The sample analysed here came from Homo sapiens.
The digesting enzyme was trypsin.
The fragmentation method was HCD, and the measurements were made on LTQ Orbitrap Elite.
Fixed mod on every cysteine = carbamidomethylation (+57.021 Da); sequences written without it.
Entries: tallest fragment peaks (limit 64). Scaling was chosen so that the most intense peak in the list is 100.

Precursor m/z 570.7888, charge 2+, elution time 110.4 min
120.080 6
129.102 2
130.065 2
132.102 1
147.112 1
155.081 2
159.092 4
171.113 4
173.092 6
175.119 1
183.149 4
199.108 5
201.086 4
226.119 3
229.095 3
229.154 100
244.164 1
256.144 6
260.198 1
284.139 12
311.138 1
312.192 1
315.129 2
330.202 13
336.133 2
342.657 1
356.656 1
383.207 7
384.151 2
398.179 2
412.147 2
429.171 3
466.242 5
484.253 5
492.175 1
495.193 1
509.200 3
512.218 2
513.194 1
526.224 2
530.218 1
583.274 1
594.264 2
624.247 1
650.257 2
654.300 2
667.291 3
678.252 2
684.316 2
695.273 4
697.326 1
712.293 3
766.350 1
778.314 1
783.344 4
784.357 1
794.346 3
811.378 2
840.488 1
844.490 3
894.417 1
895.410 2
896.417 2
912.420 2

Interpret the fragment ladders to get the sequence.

For the precursor at m/z 570.7888 in charge state 2+, the neutral mass is 1139.563 Da.

The y ladder begins at 19.018 (water plus a proton) and is read from the C-terminus:
y1 132.102: +113.084 = L/I
y2 229.154: +97.052 = P
y3 330.202: +101.048 = T
Difference between MH+ and the last y ion: 810.37 = unidentified residues

b series | from N-terminus | start H+ (1.007):
b2 201.086: +200.079 = a gap that could be A + E
b3 315.129: +114.043 = N
b4 429.171: +114.042 = N
b5 526.224: +97.053 = P
b7 811.378: +285.154 = a gap that could be E + R, or V + W
b8 912.420: +101.042 = T
Last b ion to whole peptide (MH+, less water): 210.14 = a gap that could be L/I + P

These steps get as far as [gap 200.079]NNP[gap 285.154]TPL, leaving the gaps open. I and L are not distinguished.

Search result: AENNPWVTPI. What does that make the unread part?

- AE: calculated 200.080, observed 200.079
- WV: calculated 285.148, observed 285.154
Peptide mass: 1139.561 Da (calculated).

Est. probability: 99%
Ions assigned: y1 (132.102), y2 (229.154), y3 (330.202), b2 (201.086), b3 (315.129), b4 (429.171), b5 (526.224), b7 (811.378), b8 (912.420), y3-H2O (312.192), b4-NH3 (412.147), b5-NH3 (509.200), b6-NH3 (695.273), b7-NH3 (794.346), b8-H2O (894.417), a2 (173.092), int. TP-CO (171.113), int. TP (199.108), int. PW-CO (256.144), int. PW (284.139), int. PWV (383.207), int. NPW (398.179), int. PWVT (484.253), imm W (159.092)